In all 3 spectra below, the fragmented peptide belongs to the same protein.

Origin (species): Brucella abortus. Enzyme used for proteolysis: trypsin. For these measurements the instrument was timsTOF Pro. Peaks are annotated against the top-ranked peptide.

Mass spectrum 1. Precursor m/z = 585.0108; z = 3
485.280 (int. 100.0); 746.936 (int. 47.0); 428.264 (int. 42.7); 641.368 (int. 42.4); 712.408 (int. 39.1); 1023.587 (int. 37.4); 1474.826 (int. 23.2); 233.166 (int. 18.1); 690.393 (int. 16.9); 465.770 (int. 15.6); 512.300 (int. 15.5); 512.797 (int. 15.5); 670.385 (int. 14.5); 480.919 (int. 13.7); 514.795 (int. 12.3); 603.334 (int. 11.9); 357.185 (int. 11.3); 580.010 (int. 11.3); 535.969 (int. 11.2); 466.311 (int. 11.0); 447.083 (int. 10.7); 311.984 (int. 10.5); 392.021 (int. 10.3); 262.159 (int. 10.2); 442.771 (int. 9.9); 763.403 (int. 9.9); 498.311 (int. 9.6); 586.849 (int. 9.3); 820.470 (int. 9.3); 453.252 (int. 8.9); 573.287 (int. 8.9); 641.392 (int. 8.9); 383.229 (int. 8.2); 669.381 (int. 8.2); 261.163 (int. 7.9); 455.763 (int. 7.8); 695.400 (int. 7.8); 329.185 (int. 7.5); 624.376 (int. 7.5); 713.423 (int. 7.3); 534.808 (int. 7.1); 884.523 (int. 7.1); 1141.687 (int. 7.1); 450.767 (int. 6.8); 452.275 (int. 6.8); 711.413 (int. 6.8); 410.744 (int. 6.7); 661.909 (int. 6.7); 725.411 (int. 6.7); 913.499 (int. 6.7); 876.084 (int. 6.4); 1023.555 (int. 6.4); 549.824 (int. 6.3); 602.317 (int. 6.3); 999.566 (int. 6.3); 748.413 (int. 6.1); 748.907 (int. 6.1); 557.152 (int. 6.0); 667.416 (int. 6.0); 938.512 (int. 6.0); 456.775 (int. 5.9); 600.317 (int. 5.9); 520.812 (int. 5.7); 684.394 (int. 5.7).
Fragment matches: {"428.264": "y4", "485.280": "y5 +G", "641.368": "y7 +GV", "712.408": "y8 +A", "1023.587": "y11 +PTI", "512.300": "y11^2", "690.393": "y14^2 +NNK", "746.936": "y15^2 +L", "820.470": "y16^2 +F", "261.163": "b2 +LF", "624.376": "y13-H2O^2", "1474.826": "y15-H2O", "455.763": "b8-H2O^2", "512.797": "b9-NH3^2", "233.166": "a2", "357.185": "internal NNK", "383.229": "internal PTIA"}
Candidate sequences:
- LFLNNKPTIAGVGPVGR [secure, 99%]

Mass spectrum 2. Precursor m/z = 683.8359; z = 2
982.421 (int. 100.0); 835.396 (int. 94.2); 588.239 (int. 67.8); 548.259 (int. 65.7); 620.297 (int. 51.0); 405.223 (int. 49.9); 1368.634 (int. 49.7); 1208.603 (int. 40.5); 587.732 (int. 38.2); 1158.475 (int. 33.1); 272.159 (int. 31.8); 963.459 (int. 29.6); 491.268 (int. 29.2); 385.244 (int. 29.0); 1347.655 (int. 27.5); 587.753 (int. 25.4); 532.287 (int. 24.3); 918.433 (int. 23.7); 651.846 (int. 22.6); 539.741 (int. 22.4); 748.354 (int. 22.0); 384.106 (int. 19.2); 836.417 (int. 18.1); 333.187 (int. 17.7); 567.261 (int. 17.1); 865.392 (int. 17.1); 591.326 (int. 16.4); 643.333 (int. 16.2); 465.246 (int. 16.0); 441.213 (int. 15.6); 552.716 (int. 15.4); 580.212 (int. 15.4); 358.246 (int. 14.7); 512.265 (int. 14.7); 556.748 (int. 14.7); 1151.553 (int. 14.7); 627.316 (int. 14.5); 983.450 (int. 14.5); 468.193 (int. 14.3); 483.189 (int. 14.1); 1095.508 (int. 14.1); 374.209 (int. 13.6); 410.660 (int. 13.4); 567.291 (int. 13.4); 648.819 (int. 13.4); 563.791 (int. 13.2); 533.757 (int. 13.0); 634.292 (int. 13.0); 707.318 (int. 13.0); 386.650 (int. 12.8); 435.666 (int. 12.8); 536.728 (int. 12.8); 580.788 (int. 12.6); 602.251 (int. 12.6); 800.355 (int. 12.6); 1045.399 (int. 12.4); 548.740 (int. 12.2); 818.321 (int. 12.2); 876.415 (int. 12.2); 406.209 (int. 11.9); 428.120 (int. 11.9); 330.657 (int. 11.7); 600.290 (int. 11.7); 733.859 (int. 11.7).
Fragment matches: {"333.187": "y3 +ASR", "620.297": "y6 +ESA", "748.354": "y7 +Q", "835.396": "y8 +S", "982.421": "y9 +M[Oxidation]", "1095.508": "y10 +L", "548.259": "y10^2", "1208.603": "y11 +L", "272.159": "b3 +ASL", "385.244": "b4 +L", "532.287": "b5 +M[Oxidation]", "876.415": "b8 +SQE", "963.459": "b9 +S", "918.433": "y9-CH4SO", "539.741": "y10-NH3^2", "374.209": "internal LLM[Oxidation]"}
Candidate sequences:
- ASLLM[Oxidation]SQESAASR [secure, 99%]

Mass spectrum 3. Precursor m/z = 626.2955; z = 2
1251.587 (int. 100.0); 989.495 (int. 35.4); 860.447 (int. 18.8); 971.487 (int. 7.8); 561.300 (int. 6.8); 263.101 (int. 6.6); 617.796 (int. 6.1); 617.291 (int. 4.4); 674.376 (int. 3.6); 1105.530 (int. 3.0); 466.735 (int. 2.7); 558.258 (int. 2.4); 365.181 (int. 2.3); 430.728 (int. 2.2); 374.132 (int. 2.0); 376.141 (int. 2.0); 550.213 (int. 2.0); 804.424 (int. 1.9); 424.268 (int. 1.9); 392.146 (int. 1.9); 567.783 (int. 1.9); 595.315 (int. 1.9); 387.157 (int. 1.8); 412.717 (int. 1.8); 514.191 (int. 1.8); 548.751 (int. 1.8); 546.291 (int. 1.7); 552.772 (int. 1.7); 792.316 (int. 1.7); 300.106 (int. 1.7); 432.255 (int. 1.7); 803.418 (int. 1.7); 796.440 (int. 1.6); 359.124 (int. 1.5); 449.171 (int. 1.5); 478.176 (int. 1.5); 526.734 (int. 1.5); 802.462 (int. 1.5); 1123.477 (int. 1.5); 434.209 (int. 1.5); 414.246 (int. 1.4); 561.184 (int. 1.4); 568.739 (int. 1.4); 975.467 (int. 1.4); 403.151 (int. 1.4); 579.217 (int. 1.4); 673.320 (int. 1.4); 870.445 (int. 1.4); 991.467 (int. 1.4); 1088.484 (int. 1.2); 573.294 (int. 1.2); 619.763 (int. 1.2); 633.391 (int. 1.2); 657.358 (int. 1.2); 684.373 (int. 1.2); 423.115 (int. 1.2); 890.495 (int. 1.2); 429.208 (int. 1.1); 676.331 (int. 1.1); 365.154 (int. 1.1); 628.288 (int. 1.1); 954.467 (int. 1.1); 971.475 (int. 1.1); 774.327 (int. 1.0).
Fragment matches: {"432.255": "y3 +REK", "561.300": "y4 +E", "674.376": "y5 +L", "803.418": "y6 +E", "860.447": "y7 +G", "430.728": "y7^2", "989.495": "y8 +E", "552.772": "y9^2 +D", "263.101": "b2 +FD", "392.146": "b3 +E", "449.171": "b4 +G", "414.246": "y3-H2O", "657.358": "y5-NH3", "971.475": "y8-H2O", "374.132": "b3-H2O", "617.291": "precursor-H2O^2", "1251.587": "precursor", "617.796": "precursor-H2O^2+i"}
Candidate sequences:
- FDEGELEREK [secure, 99%]

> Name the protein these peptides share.
Processing protease (BruAb1_0505, Q57EN8).

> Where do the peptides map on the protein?
FDEGELEREK (112-121), ASLLMSQESAASR (341-353), LFLNNKPTIAGVGPVGR (392-408).

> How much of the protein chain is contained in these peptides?
Coverage by residue: 40 of 430 (9%).